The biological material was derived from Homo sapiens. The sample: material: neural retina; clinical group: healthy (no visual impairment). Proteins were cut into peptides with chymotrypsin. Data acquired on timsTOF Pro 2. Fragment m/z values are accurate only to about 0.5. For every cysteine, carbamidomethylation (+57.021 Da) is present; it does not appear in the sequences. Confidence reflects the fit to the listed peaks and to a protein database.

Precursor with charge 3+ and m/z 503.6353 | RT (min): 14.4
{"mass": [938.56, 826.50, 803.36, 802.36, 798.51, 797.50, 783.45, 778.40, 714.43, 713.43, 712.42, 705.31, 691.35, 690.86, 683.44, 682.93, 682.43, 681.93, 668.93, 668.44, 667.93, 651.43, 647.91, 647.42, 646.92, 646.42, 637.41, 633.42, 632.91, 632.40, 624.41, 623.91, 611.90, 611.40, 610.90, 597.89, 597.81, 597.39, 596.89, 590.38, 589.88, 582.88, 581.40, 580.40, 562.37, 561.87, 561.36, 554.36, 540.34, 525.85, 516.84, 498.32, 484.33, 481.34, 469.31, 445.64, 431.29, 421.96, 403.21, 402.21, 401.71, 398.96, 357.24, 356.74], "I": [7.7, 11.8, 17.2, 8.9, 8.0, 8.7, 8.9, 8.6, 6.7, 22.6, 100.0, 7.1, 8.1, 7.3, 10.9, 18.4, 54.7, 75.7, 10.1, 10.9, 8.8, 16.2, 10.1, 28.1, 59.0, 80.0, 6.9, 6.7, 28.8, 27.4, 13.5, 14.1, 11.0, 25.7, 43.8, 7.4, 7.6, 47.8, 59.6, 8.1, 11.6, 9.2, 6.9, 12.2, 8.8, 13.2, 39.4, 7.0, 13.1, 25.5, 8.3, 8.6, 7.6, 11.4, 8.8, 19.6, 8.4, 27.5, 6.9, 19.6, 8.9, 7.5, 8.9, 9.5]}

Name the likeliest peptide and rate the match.
ARQKLDPKIAVAAQ
How sure: 0.99

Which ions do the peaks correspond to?
356.74 (b6^2), 469.31 (b8^2), 484.33 (b4), 525.85 (b9^2), 554.36 (y6-18), 561.36 (b10^2), 580.40 (b5-17), 597.39 (b5), 610.90 (b11^2), 637.41 (b12-18^2), 646.42 (b12^2), 681.93 (b13^2), 712.42 (b6), 713.43 (b6 M+1), 797.50 (y8)

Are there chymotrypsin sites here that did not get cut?
missed=1; after L5.

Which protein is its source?
Triosephosphate isomerase (TPI1, P60174), residues 52 to 65.